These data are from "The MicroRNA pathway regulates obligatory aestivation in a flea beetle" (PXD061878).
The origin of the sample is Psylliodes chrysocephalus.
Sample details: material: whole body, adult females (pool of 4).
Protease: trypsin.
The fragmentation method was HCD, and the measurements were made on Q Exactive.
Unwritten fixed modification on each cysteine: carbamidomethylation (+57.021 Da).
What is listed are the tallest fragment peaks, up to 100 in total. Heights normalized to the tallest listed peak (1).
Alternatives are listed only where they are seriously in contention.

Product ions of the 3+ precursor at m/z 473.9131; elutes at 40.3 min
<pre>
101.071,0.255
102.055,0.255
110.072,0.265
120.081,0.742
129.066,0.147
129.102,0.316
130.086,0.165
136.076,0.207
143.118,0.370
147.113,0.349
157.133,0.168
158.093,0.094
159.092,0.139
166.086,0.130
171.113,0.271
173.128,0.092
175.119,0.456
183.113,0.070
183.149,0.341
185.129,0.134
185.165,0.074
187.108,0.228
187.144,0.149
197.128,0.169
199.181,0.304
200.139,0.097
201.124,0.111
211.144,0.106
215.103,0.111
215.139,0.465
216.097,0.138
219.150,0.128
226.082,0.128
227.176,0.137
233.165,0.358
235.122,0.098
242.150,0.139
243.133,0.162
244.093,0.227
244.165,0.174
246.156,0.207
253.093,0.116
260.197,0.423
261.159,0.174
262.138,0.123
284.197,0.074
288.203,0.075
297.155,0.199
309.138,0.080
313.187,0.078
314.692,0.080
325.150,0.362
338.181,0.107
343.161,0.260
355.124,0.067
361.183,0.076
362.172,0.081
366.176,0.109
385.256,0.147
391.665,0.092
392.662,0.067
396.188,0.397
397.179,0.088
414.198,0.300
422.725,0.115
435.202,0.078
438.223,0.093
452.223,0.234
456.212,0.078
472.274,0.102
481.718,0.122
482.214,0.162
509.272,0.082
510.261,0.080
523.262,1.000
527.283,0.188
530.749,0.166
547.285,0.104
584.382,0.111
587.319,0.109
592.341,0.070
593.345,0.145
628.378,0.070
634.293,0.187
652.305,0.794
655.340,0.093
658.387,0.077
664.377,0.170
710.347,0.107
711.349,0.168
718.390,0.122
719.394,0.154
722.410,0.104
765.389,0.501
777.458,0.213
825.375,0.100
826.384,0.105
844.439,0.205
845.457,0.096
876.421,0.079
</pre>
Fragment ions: y4+ 523.262 | y5+ 652.305 | y6+ 765.389 | y1+ 175.119 | b4-H2O+ 396.188 | b3-H2O+ 325.150 | b4+ 414.198 | b3+ 343.161 | a1+ 102.055 | imm Q 101.071 | y3+ 452.223 | b2+ 244.093 | imm Y 136.076 | b5+ 527.283 | y5-H2O+ 634.293 | a2+ 216.097 | b2-H2O+ 226.082 | y2+ 338.181 | y1-NH3+ 158.093 | y7-H2O++ 438.223 | b6+ 655.340 | b5-H2O+ 509.272 | b5-NH3+ 510.261 | y7-NH3+ 876.421 | y3-NH3+ 435.202 | ALQ internal 313.187 | VAL internal 284.197
Best match: ENVALQLEANYR
Chance of being right: 0.99
Mods: none
Elemental formula: C61H98N18O21
Precursor error: +1.5 ppm
Matched intensity: 36%
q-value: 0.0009
Protein: ATP synthase subunit b (PSYICH_LOCUS5346, A0A9P0CQM4)
Organism: Psylliodes chrysocephalus
Measured neutral mass: 1418.717 Da
Stretches of unproven order: E1-N2